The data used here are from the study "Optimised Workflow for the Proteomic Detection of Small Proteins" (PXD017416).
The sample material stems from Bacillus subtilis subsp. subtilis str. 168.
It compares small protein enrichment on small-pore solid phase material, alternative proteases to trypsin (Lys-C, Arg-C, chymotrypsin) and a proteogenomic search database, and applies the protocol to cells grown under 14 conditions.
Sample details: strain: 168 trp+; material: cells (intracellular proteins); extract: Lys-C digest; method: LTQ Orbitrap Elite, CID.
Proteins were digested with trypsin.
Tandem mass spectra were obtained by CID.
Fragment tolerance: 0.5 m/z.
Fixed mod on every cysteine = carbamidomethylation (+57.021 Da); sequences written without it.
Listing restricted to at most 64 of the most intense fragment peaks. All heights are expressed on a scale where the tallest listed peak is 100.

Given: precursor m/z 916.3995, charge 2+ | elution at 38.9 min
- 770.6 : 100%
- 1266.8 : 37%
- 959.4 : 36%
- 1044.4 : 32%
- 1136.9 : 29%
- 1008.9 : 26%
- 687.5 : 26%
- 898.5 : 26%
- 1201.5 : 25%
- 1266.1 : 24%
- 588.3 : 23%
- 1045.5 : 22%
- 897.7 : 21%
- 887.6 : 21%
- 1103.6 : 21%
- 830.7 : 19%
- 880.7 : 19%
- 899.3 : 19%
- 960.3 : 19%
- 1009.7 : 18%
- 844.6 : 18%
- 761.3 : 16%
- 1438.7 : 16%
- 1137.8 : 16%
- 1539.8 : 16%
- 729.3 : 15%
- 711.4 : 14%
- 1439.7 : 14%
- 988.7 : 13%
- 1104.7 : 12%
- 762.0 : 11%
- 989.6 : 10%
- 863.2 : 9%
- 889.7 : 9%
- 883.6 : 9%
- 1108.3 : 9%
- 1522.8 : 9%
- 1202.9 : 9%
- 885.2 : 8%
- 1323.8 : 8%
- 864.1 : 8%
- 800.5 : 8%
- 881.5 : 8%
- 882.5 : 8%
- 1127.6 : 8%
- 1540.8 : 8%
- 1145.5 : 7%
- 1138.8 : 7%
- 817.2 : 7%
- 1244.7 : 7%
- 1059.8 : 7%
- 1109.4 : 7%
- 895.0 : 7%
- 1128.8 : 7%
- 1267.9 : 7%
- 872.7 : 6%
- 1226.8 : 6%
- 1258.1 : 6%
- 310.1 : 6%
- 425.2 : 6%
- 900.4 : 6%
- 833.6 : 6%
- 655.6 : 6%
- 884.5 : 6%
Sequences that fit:
* YETN[Deamidated]GYDTSIVYDYK [0.98]
Modifications: deamidation on N4 | Calculated mass: 1830.7836 Da | Precursor mass error: +0.5 ppm | Bond coverage: 12 of 14 | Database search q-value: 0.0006 | Species: Bacillus subtilis | Precursor neutral mass: 1830.784 Da | Residues the ladder does not order: Y1-E2, Y14-K15
What each peak is:
y2	310.1
y3	425.2
y4	588.3
y5	687.5
y6	800.5
y7	887.6
y8	988.7
y9	1103.6
y10	1266.8
y11	1323.8
y12	1438.7
y13	1539.8
y13++	770.6
b6	729.3
b7	844.6
b10	1145.5
b11	1244.7
b13	1522.8
b6-H2O	711.4
b10-H2O	1127.6
b11-H2O	1226.8
y8 isotope	989.6
y9 isotope	1104.7
b10-H2O isotope	1128.8
y10 isotope	1267.9
y12 isotope	1439.7
y13 isotope	1540.8